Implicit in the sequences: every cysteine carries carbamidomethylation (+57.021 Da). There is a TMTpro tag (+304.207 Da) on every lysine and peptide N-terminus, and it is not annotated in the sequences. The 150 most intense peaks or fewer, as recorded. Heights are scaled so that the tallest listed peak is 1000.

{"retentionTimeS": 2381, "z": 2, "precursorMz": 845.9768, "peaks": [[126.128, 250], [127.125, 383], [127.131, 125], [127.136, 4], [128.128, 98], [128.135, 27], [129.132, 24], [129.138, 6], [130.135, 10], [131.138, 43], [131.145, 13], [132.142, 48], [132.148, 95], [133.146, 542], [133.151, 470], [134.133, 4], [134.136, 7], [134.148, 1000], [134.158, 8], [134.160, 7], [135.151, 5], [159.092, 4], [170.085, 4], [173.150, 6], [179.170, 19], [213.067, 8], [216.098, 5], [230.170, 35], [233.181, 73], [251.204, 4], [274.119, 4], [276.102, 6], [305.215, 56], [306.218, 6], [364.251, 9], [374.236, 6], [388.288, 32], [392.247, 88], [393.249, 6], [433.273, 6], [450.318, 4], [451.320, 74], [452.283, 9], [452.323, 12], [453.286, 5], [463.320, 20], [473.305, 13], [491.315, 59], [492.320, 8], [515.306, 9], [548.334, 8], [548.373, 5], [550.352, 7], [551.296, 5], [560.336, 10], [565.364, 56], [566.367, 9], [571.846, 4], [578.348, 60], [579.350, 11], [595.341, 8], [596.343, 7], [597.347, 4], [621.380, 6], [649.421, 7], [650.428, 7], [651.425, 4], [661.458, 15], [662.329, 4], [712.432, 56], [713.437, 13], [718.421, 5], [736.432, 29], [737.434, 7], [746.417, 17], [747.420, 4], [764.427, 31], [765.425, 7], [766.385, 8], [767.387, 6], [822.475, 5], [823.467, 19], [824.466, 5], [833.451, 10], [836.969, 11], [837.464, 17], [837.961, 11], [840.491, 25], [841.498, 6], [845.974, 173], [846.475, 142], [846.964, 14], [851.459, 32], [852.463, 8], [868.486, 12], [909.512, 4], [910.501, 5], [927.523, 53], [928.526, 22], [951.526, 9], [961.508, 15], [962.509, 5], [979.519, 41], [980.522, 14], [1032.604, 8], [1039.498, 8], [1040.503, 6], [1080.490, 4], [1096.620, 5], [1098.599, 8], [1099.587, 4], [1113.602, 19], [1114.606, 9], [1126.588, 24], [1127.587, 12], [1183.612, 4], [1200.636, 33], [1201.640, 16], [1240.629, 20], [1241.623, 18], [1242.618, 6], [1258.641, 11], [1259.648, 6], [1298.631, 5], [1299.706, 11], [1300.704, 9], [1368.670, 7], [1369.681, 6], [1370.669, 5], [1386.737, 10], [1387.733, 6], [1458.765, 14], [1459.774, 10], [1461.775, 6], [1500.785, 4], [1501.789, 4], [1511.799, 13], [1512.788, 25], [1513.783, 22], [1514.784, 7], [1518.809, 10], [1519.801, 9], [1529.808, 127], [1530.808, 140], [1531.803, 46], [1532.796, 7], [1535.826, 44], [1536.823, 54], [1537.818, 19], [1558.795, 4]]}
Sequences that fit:
#1 SVSWSQFNK, high, 99%
Share of listed intensity explained: 82%
Cleavages seen: 8 of 8
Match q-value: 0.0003
Protein: Signal transducer and activator of transcription 6 (STAT6, P42226)
Residues: 496-504
Neutral mass: 1689.939 Da
Assigned peaks: 134.148 -> reporter ion, 133.146 -> reporter ion, 133.151 -> reporter ion, 127.125 -> reporter ion, 126.128 -> reporter ion, 845.974 -> p^2, 846.475 -> p^2 iso1, 127.131 -> reporter ion, 128.128 -> reporter ion, 132.148 -> reporter ion, 392.247 -> b(1), 451.320 -> y(1), 578.348 -> b(3), 491.315 -> b(2), 712.432 -> y(3), 305.215 -> tag ion, 565.364 -> y(2), 927.523 -> y(5), 132.142 -> reporter ion, 131.138 -> reporter ion, 979.519 -> b(6), 1200.636 -> y(7), 851.459 -> b(5), 764.427 -> b(4), 736.432 -> a(4), 128.135 -> reporter ion, 840.491 -> y(4), 1126.588 -> b(7), 129.132 -> reporter ion, 928.526 -> y(5) iso1, 1240.629 -> b(8), 463.320 -> a(2), 1113.602 -> y(6), 823.467 -> y(4)-17, 1241.623 -> b(8) iso1, 746.417 -> b(4)-18, 837.464 -> p-17^2, 1201.640 -> y(7) iso1, 961.508 -> b(6)-18, 980.522 -> b(6) iso1, 713.437 -> y(3) iso1, 473.305 -> b(2)-18, 131.145 -> reporter ion, 452.323 -> y(1) iso1, 1127.587 -> b(7) iso1, 836.969 -> p-18^2, 1299.706 -> y(8), 579.350 -> b(3) iso1, 837.961 -> p-17^2 iso1, 560.336 -> b(3)-18, 833.451 -> b(5)-18, 130.135 -> reporter ion, 1114.606 -> y(6) iso1, 566.367 -> y(2) iso1, 1300.704 -> y(8) iso1, 364.251 -> a(1), 951.526 -> a(6), 852.463 -> b(5) iso1, 548.334 -> y(2)-17, 492.320 -> b(2) iso1, 1098.599 -> a(7), 134.158 -> reporter ion, 737.434 -> a(4) iso1, 765.425 -> b(4) iso1, 550.352 -> a(3), 134.160 -> reporter ion, 393.249 -> b(1) iso1, 841.498 -> y(4) iso1, 129.138 -> reporter ion, 306.218 -> tag ion iso1, 1242.618 -> b(8) iso2, 962.509 -> b(6)-18 iso1, 135.151 -> reporter ion, 824.466 -> y(4)-17 iso1, 910.501 -> y(5)-17, 822.475 -> y(4)-18, 216.098 -> int(SQ), 747.420 -> b(4)-18 iso1, 274.119 -> int(SW), 1183.612 -> y(7)-17, 159.092 -> imm W, 127.136 -> reporter ion, 909.512 -> y(5)-18

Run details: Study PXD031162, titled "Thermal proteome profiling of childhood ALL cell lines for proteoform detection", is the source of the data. This sample is of Homo sapiens origin. Conditions of this sample: material: cells; health: childhood B cell precursor acute lymphoblastic leukemia; extract: soluble protein after heat treatment; fraction: 57. Digest: trypsin. Spectra were acquired by HCD fragmentation; the instrument was Q Exactive HF.